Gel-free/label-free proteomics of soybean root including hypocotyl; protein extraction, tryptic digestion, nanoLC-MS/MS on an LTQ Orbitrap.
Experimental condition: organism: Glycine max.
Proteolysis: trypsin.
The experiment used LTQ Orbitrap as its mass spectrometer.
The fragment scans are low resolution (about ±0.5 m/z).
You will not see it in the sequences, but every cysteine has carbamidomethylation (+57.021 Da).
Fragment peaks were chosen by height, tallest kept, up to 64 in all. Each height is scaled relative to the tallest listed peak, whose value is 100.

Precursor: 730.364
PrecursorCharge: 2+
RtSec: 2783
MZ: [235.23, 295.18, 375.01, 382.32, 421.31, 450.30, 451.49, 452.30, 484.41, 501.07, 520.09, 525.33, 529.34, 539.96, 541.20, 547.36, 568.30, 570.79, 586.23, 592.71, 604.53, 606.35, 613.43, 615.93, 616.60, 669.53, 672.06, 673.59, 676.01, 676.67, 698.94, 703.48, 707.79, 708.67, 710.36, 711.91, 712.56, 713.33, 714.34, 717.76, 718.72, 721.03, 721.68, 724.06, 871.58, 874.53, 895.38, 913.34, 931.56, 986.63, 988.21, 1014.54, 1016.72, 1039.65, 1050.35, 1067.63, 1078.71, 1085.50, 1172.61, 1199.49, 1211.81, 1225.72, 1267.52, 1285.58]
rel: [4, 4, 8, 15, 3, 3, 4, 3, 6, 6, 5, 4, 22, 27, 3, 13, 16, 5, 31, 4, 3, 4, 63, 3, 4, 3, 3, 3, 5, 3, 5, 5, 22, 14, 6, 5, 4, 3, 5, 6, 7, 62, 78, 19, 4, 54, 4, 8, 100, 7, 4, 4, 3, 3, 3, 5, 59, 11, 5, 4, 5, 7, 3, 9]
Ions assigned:
- y5, 547.36
- y8, 874.53
- y9, 931.56
- y10, 1078.71
- y10^2, 539.96
- y11, 1225.72
- y11^2, 613.43
- b2, 235.23
- b3, 382.32
- b4, 529.34
- b5, 586.23
- b8, 913.34
- b9, 1014.54
- b10, 1085.50
- b11, 1172.61
- b12, 1285.58
- b5-H2O, 568.30
- b8-H2O, 895.38
- b10-H2O, 1067.63
- b12-H2O, 1267.52
- parent-H2O^2, 721.68
Likeliest peptide: SFFFGPTETASIR (confident)
Elemental formula: C68H98N16O20
Theoretical neutral mass: 1458.7143 Da
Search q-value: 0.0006
Stretches of unproven order: S1-F2, P6-E8